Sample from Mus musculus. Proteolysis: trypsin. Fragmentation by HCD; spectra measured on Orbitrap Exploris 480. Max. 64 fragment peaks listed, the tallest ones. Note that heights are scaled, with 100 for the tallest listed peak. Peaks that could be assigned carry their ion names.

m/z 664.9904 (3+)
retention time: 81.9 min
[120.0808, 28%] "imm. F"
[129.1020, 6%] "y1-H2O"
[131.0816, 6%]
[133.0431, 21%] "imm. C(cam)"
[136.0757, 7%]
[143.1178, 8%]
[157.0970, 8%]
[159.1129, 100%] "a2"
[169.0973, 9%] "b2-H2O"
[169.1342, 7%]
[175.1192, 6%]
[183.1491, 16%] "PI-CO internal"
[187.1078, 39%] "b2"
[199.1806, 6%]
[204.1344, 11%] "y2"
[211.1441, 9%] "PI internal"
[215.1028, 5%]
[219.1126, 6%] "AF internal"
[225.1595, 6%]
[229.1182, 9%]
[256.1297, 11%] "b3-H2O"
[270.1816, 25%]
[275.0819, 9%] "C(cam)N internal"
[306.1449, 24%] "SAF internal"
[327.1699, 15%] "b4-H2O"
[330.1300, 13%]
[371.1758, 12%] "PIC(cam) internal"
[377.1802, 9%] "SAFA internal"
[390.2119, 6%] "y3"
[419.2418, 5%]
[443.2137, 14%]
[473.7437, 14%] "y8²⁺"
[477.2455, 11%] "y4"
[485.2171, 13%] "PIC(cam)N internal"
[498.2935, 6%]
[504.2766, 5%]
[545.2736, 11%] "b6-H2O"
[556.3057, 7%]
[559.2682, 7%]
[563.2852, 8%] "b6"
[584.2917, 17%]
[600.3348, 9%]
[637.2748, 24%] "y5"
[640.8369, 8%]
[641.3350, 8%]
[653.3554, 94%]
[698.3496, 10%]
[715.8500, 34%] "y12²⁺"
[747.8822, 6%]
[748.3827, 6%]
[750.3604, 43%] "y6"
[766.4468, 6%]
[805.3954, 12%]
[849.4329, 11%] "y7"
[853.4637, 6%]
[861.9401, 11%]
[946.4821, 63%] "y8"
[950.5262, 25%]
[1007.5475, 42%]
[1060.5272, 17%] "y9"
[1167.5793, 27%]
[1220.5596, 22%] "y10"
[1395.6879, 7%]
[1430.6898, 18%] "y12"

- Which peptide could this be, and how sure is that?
  SVSAFAPIC(cam)NPVLC(cam)SWGK
Assignment confidence: fairly confident, 90%
Next best: nothing close
Probable second peptide in the scan: VGILDVDLC(cam)GPSIPHMLR (3+), giving b2 157.10, y1 175.12, b3 270.18, y3 419.24, b5 498.29, y4 556.31, y5 653.36, y8 950.53, y9 1007.55, y10 1167.58, y12 1395.69